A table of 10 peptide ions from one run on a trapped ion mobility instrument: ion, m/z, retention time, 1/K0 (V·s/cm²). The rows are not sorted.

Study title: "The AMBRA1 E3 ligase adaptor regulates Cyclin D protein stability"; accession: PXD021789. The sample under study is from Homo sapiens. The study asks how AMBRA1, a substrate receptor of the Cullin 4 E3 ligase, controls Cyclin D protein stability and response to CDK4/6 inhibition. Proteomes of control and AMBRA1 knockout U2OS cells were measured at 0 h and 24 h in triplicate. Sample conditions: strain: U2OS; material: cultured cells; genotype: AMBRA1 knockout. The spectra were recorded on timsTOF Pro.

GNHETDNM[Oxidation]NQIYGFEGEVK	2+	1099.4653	15.9	1.190
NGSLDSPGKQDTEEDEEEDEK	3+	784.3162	6.5	0.917
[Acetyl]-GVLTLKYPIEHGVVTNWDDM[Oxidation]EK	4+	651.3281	25.5	0.925
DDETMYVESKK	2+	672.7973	7.5	0.993
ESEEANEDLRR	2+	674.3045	1.8	0.955
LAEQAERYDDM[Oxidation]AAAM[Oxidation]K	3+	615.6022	8.6	0.879
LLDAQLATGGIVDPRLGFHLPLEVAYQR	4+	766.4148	33.7	0.990
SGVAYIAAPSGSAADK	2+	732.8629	13.5	1.001
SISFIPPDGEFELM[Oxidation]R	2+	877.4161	27.2	1.096
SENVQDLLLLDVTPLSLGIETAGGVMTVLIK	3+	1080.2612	47.0	1.249